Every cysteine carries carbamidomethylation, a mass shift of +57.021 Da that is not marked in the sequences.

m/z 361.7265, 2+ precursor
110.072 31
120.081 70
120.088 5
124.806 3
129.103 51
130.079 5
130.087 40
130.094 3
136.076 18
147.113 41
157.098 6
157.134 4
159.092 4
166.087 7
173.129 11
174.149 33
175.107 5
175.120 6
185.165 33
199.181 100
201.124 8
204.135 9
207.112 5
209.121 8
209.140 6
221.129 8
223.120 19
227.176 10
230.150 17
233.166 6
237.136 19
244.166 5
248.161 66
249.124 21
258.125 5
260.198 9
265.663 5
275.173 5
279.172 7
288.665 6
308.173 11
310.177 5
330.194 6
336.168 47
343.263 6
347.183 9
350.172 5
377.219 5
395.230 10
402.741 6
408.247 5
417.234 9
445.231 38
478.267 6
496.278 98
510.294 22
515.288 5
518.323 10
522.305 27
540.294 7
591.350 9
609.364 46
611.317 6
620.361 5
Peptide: IITFTK, 99%
Theoretical neutral mass: 721.4374 Da
Explained intensity: 54%
Order taken from the database: none
Peak annotations:
147.113: y1
248.161: y2
395.230: y3
496.278: y4
609.364: y5
227.176: b2
129.103: y1-H2O
130.087: y1-NH3
230.150: y2-H2O
377.219: y3-H2O
478.267: y4-H2O
591.350: y5-H2O
199.181: a2
221.129: int TF-CO
249.124: int TF
350.172: int TFT
120.081: immonium F

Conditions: Species of origin: Homo sapiens. Cleavage enzyme: trypsin. Fragmentation method: HCD.